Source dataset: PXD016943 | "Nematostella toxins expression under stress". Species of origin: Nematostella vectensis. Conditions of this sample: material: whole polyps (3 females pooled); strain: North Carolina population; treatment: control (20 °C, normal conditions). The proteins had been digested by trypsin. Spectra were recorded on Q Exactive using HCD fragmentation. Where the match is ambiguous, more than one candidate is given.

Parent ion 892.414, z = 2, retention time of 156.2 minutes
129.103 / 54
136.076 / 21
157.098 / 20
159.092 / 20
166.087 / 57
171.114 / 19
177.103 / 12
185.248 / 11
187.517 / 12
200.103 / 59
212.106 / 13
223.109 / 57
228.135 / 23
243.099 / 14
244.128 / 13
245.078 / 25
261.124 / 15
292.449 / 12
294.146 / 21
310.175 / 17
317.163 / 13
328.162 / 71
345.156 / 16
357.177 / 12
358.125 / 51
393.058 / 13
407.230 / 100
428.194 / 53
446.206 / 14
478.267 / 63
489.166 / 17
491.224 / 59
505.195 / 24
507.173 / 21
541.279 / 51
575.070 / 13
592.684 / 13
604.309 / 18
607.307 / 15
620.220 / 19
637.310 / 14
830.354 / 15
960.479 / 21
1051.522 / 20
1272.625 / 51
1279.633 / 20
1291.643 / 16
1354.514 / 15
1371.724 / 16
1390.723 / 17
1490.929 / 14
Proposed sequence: [Acetyl]-AEDFDIEAMLEAPYK
Conf.: 99%
PTMs: acetylation on the N-terminus | Calculated monoisotopic mass: 1782.8022 Da | From protein: RRM domain-containing protein (NEMVEDRAFT_v1g216000, A7SQW0)
Labelled peaks: 129.103 [y1-H2O] | 136.076 [immonium Y] | 243.099 [b2] | 310.175 [y2] | 358.125 [b3] | 407.230 [y3] | 478.267 [y4] | 505.195 [b4] | 507.173 [internal EDFD] | 607.307 [y5] | 620.220 [b5] | 1051.522 [y9] | 1279.633 [y11]